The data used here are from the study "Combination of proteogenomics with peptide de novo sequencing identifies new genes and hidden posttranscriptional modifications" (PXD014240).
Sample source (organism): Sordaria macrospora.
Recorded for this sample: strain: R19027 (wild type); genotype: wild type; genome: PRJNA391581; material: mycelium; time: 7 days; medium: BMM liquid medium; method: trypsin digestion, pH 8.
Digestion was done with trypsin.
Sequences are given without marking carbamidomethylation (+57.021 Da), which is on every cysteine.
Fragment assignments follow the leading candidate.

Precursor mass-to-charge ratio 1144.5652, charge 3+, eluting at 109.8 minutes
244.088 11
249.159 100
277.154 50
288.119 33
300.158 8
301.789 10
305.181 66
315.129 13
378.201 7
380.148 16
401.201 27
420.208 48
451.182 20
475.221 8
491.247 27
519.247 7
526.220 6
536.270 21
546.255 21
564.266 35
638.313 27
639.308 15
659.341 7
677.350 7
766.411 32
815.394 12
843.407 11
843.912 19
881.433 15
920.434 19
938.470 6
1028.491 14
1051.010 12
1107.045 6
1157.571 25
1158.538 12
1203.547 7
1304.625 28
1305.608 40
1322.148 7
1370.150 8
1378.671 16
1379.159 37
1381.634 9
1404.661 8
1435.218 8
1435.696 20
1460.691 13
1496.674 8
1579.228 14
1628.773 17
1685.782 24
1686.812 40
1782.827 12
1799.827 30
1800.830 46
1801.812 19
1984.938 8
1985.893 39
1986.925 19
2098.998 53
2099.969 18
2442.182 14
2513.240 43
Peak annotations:
y3	305.181
y4	420.208
y5	491.247
y6	638.313
y7	766.411
y8	881.433
y9	1028.491
y11	1304.625
y13	1460.691
y15	1628.773
y16 2+	843.407
y17	1799.827
y19	2098.998
b2	277.154
b3	378.201
b5	564.266
b6	677.350
b8	920.434
y17-NH3	1782.827
b4-H2O	475.221
b5-H2O	546.255
b6-H2O	659.341
b11-NH3	1203.547
a2	249.159
a5	536.270
int(TDA)	288.119
int(NEA)	315.129
int(TDAI)	401.201
int(YTDA)	451.182
y16 2+ isotope	843.912
y17 isotope	1800.830
First choice: LYTDAINEAQTILWNGPAGVFEFDKFAN[Deamidated]GTK
Assignment confidence: near certain, 99%
Modified residues: deamidation on N28; Elemental formula: C158H231N37O49; Theoretical neutral mass: 3430.6721 Da; Bonds covered: 18 of 30; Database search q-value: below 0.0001; Source protein: Phosphoglycerate kinase (SMACR_03048, A0A8S8ZW14); Species: Sordaria macrospora; Observed mass: 3430.674 Da; Order not fixed by the main ion series: L1-Y2, D4-A5, N7-E8, A9-I12, L13-W14, P17-A18, G19-V20, F21-E22, G29-K31